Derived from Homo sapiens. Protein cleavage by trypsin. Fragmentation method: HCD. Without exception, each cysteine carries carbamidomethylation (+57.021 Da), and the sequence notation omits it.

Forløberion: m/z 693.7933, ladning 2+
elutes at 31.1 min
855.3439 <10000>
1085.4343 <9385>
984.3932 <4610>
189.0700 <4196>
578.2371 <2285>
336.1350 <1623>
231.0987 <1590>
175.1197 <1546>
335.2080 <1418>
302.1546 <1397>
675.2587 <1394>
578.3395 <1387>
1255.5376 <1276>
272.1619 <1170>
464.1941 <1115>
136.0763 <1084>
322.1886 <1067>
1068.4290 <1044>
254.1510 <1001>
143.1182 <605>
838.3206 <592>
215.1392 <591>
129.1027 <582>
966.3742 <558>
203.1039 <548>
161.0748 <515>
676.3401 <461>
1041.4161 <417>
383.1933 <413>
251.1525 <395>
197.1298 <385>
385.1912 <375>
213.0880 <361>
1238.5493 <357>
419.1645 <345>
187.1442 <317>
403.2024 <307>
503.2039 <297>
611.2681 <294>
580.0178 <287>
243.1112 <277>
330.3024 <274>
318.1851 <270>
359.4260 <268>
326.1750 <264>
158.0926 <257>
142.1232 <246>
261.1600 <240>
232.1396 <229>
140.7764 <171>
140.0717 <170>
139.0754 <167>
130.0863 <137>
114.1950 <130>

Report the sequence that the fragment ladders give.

In neutral form, the 2+ precursor at m/z 693.7933 has a mass of 1385.572 Da.

y series, C-terminal residue first, counted from water plus a proton (19.018):
y1 175.1197: +156.1019 = R
y3 464.1941: +289.0744 = a gap consistent with C(+57.02) + E
y4 578.2371: +114.0430 = N
y6 855.3439: +277.1068 = a gap consistent with N + Y
y7 984.3932: +129.0493 = E
y8 1085.4343: +101.0411 = T
y10 1255.5376: +170.1033 = a gap consistent with A + V, or G + L/I
Last y ion to MH+: 131.04 = M

b ladder, read from the N-terminal end, beginning with a proton (1.007):
b2 189.0700: +188.0627 = a gap consistent with G + M, or S + T
b3 302.1546: +113.0846 = L/I
b4 403.2024: +101.0478 = T

Between the cleavages of b 189.0700 and y 1255.5376, by the precursor mass: 57.02 = G

So far the sequence reads MGLTE{277.1068}N{289.0744}R, with masses in place of the unread parts. Leu and Ile weigh the same, so both are written L.

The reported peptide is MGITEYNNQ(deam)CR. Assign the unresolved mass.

277.1068: YN, 277.106 by calculation
289.0744: Q(deam)C(cam), 289.073 by calculation
Total: 1385.570 Da calculated, 1385.572 Da from the precursor.

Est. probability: 0.95
Peak annotations: y6 (855.3439), y8 (1085.4343), y7 (984.3932), b2 (189.0700), y4 (578.2371), internal-TE (231.0987), y1 (175.1197), b3 (302.1546), y5-NH3 (675.2587), y10 (1255.5376), internal-GIT (272.1619), y3 (464.1941), Imm-Y (136.0763), internal-GIT-H2O (254.1510), y6-NH3 (838.3206), internal-IT (215.1392), y7-H2O (966.3742), internal-TE-CO (203.1039), a2 (161.0748), internal-IT-H2O (197.1298), b4-H2O (385.1912), internal-TE-H2O (213.0880), internal-IT-CO (187.1442), b4 (403.2024), y1-NH3 (158.0926)